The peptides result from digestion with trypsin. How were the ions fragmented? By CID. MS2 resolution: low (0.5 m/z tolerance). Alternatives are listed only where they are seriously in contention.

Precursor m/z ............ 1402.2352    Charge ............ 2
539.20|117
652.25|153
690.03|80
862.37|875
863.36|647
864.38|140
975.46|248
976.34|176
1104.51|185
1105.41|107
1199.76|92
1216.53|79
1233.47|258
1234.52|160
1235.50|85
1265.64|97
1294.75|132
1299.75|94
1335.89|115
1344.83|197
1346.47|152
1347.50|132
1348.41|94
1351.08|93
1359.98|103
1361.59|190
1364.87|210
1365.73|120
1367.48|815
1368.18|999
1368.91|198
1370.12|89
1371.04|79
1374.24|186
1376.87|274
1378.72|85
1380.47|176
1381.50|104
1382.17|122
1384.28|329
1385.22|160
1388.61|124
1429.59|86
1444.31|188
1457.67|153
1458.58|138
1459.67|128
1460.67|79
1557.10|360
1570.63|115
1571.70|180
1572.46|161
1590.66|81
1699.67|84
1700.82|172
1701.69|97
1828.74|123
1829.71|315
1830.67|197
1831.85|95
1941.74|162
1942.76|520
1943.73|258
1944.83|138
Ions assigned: 862.37: y7; 1233.47: y10; 975.46: y8; 1104.51: y9; 1571.70: y13-NH3; 976.34: y8 isotope; 1941.74: b16; 1234.52: y10 isotope; 652.25: y5; 1457.67: b12; 1346.47: y11; 1458.58: b12 isotope; 1347.50: y11 isotope; 1828.74: b15; 539.20: y4; 1570.63: b13; 1105.41: y9 isotope; 1699.67: b14; 1216.53: y10-NH3
Sequence: (+57.02)-AQIVFEDLNQELLEELPILYNSR
Match confidence: 35%
Precursor neutral mass: 2802.456 Da